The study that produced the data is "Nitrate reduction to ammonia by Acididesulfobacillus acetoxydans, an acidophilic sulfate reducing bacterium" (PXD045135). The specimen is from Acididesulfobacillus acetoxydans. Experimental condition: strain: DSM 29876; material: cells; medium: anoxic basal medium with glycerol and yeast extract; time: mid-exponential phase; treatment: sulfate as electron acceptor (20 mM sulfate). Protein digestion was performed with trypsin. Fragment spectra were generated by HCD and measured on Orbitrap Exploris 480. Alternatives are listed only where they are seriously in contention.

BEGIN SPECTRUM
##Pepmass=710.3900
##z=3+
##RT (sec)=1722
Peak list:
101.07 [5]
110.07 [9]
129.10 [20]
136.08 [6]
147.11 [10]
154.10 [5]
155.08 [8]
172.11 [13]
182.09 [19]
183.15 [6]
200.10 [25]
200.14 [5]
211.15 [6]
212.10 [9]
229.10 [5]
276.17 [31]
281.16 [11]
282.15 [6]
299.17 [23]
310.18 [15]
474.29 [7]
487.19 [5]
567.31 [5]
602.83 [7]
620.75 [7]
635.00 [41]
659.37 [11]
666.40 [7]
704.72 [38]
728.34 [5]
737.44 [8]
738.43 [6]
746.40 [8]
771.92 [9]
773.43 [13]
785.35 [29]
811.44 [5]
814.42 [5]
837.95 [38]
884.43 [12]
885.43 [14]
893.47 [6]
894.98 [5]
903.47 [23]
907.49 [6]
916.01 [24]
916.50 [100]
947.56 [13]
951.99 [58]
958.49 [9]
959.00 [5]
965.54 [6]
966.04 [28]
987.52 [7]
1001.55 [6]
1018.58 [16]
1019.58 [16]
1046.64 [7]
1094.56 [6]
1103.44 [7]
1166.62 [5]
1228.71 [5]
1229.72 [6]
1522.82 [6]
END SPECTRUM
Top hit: QAVPLLRADAPLVGTGMEYK
Match probability: 90%
Modifications: none | Calculated monoisotopic mass: 2128.1351 Da | Bond coverage: 8 of 19 | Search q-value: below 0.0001 | Source protein: DNA-directed RNA polymerase subunit beta (rpoB, A0A8S0VVU2) | Organism: Acididesulfobacillus acetoxydans | Measured neutral mass: 2128.148 Da | Residues whose order the peaks leave open: Q1-A2, P4-A10, P11-L12, T15-E18
Matched peaks: 704.72: parent-NH3+++; 785.35: y(7)+; 200.10: b(2)+; 916.01: y(17)++; 299.17: b(3)+; 129.10: y(1)-H2O+; 182.09: b(2)-H2O+; 1019.58: b(10)-NH3+ isotope; 1018.58: b(10)-NH3+; 310.18: y(2)+; 172.11: a(2)+; 884.43: y(8)+; 281.16: b(3)-H2O+; 147.11: y(1)+; 666.40: int PLLRAD; 965.54: y(18)++; 282.15: b(3)-NH3+; 136.08: imm(Y); 1229.72: b(12)-NH3+ isotope; 1094.56: y(10)+; 907.49: y(17)-NH3++; 1228.71: b(12)-NH3+; 101.07: a(1)+; 728.34: y(6)+